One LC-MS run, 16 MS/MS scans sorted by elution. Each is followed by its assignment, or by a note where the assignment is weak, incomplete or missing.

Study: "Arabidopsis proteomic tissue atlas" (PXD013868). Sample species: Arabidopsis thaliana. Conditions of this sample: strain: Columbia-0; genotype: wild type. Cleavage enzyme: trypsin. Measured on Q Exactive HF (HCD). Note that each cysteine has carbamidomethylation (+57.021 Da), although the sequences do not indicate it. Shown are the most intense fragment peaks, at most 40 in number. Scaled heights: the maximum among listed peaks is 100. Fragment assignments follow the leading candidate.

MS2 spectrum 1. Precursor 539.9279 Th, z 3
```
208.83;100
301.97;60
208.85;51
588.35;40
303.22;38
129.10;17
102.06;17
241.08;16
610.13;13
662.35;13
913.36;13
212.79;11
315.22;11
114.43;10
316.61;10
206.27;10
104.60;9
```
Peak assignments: no ion series assigned
Candidate peptides: not identified

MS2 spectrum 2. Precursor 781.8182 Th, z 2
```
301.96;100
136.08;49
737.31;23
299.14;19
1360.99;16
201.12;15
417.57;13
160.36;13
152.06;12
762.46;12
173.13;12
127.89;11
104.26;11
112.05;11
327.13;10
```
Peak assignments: 136.08 is Y immonium; 173.13 is a2; 201.12 is b2; 737.31 is y7
Candidate peptides:
1) ISEADYM[Oxidation]SDTGSDR, probability 0.60

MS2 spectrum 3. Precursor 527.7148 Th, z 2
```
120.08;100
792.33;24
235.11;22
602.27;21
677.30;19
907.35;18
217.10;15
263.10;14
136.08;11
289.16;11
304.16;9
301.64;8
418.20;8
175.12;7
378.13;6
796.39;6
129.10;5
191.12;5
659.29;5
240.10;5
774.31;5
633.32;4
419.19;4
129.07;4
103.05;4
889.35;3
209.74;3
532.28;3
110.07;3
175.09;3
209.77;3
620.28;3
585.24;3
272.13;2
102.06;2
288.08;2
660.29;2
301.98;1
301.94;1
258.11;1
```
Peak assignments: no ion series assigned
Candidate peptides: unassigned

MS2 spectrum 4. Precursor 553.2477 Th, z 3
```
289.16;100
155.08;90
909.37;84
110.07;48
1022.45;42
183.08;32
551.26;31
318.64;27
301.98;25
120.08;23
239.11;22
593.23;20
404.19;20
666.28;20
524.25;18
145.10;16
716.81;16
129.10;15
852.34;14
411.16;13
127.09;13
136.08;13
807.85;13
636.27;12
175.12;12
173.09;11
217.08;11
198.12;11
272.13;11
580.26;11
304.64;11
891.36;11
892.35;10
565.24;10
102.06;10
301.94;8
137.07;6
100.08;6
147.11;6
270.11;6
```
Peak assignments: 102.06 is E immonium; 175.12 is y1; 198.12 is a2; 272.13 is y2-NH3; 289.16 is y2; 716.81 is y12(2+)
Candidate peptides:
1) QPQDEADELVDENR, probability 0.45

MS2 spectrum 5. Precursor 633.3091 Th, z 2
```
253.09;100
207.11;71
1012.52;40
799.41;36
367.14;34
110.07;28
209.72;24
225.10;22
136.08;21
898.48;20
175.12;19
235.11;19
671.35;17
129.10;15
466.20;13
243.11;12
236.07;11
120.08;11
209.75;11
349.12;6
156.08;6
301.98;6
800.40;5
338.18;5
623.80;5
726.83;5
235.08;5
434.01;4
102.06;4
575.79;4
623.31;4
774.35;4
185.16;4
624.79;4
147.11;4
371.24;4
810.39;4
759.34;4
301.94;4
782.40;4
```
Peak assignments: no ion series assigned
Candidate peptides: not identified

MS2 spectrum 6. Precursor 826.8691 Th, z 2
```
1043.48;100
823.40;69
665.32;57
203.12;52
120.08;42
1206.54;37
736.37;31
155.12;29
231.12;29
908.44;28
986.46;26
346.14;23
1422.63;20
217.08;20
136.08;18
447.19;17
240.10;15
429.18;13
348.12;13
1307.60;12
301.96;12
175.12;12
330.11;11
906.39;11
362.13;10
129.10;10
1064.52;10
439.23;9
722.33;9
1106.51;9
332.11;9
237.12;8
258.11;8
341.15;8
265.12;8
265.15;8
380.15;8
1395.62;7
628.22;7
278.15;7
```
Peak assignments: 136.08 is Y immonium; 175.12 is y1; 203.12 is a2; 217.08 is internal DT; 231.12 is b2; 237.12 is internal TY-CO; 265.12 is internal TY; 330.11 is internal MDT-H2O; 346.14 is b3; 348.12 is internal MDT; 362.13 is internal DTY-H2O; 380.15 is internal DTY; 429.18 is b4-H2O; 439.23 is y3; 447.19 is b4; 665.32 is y5; 736.37 is y6; 823.40 is y7; 986.46 is y8; 1043.48 is y9; 1206.54 is y10; 1307.60 is y11; 1422.63 is y12
Candidate peptides:
1) VMDTYGYSAPEYTR, probability 0.99
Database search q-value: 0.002

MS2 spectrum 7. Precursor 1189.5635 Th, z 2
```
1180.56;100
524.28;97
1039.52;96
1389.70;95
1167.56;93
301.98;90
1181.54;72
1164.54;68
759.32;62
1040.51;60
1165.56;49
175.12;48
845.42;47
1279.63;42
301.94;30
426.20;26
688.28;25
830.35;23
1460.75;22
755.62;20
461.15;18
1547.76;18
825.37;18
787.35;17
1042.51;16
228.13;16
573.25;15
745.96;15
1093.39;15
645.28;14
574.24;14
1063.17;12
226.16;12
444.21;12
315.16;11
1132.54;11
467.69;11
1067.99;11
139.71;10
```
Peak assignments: no ion series assigned
Candidate peptides: unknown

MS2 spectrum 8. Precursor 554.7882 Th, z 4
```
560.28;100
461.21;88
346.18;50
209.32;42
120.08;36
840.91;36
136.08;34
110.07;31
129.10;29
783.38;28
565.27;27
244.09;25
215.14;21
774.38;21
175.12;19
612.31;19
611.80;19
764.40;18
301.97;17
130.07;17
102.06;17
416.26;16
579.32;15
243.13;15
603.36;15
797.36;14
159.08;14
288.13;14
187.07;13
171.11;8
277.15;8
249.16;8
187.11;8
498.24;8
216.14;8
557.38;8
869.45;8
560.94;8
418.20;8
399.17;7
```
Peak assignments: no ion series assigned
Candidate peptides: unknown

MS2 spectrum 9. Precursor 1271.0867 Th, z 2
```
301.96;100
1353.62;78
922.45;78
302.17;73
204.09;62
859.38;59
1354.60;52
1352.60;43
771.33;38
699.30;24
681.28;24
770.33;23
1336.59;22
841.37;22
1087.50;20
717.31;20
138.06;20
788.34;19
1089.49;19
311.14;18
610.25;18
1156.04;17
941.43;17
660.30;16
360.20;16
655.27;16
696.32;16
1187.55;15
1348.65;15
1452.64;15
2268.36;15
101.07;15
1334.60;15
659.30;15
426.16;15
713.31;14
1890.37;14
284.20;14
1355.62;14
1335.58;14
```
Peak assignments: no ion series assigned
Candidate peptides: no reliable match

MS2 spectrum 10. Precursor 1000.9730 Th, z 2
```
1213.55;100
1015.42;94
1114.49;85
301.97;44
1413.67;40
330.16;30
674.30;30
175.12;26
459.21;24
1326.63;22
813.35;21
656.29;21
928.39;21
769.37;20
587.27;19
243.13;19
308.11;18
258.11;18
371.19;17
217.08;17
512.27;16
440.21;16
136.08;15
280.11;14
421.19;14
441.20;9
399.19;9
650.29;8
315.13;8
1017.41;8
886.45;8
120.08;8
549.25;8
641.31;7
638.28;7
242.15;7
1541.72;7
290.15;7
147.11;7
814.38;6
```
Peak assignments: no ion series assigned
Candidate peptides: unassigned

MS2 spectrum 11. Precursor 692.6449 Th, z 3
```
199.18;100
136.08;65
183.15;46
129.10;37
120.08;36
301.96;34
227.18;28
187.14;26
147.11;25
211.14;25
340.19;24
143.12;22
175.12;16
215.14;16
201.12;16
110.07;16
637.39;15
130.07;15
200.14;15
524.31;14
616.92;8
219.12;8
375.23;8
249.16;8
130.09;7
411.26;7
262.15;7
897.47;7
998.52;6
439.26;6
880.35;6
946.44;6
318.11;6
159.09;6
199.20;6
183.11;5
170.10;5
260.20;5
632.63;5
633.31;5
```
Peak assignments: 129.10 is y1-H2O; 130.09 is y1-NH3; 136.08 is Y immonium; 147.11 is y1; 260.20 is y2; 524.31 is y4; 637.39 is y5; 897.47 is y7; 998.52 is y8
Candidate peptides:
1) YKEM[Oxidation]M[Oxidation]EAYTEMLTYIK, probability 0.70

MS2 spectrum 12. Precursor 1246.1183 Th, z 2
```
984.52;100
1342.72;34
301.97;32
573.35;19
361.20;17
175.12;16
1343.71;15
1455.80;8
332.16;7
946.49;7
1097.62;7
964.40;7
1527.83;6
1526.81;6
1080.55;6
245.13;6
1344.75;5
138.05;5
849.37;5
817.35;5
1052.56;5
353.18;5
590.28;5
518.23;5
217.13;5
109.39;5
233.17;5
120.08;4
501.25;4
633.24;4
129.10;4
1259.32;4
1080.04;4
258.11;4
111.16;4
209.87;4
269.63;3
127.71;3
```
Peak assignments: no ion series assigned
Candidate peptides: unidentified
Part of the spectrum fits: FPSPAYADDALGSTIPQADLVWR, charge 2, m/z 1245.62; its peaks: 175.12 is y1; 245.13 is b2; 332.16 is b3; 361.20 is y2; 573.35 is y4; 849.37 is b8; 964.40 is b9; 984.52 is y8; 1455.80 is y13

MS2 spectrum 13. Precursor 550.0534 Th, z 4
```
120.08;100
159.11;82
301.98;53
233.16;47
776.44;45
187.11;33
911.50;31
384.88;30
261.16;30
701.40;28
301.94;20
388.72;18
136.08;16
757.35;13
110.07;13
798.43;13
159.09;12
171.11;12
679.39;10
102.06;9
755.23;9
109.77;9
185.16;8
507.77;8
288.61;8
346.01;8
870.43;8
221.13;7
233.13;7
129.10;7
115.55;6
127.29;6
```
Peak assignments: no ion series assigned
Candidate peptides: unidentified

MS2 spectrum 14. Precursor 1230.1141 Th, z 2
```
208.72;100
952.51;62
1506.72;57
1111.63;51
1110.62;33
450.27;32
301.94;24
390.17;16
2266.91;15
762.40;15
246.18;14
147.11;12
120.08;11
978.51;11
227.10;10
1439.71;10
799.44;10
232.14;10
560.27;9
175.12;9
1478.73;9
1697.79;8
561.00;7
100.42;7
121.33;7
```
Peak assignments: no ion series assigned
Candidate peptides: none found

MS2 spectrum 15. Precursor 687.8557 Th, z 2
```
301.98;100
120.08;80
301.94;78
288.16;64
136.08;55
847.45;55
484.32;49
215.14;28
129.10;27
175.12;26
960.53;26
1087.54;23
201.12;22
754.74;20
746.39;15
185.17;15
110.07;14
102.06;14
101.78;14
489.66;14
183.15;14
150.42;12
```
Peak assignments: no ion series assigned
Candidate peptides: unassigned

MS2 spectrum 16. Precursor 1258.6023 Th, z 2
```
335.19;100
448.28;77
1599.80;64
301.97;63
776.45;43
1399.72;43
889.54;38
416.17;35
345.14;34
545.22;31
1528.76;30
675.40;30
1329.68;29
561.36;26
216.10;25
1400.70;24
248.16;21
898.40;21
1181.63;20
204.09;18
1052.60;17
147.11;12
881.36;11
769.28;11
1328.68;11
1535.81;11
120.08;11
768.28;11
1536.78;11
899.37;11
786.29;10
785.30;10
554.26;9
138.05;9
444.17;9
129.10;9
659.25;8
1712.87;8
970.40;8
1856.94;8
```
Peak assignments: no ion series assigned
Candidate peptides: unknown